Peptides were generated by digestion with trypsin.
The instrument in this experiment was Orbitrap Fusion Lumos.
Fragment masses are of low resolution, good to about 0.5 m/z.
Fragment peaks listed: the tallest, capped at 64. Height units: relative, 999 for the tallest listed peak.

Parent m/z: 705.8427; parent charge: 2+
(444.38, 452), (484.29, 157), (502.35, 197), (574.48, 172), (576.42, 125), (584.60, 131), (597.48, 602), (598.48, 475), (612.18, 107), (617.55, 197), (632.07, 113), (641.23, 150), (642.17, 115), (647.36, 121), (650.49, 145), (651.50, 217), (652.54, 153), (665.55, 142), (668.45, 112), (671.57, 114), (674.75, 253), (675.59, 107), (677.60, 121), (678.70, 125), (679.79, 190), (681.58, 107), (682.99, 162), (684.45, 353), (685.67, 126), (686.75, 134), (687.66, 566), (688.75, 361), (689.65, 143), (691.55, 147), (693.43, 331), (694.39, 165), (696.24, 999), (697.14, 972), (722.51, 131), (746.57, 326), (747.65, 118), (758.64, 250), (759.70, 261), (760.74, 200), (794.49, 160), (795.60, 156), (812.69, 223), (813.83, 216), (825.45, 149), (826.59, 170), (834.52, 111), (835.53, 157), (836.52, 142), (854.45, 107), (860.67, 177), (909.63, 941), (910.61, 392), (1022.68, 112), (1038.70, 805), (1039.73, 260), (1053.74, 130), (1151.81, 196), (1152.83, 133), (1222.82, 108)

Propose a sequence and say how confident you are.
- TSALEYEDINAGK [99%]

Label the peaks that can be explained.
b(5)+ or y(5)+ = 502.35 | y(11)++ = 612.18 | y(6)+ = 617.55 | b(6)+ = 665.55 | y(7)+ = 746.57 | y(7)+ M+1 = 747.65 | b(7)+ = 794.49 | y(8)+ = 909.63 | y(8)+ M+1 = 910.61 | b(9)+ = 1022.68 | y(9)+ = 1038.70 | y(9)+ M+1 = 1039.73 | y(10)+ = 1151.81 | y(10)+ M+1 = 1152.83 | y(11)+ = 1222.82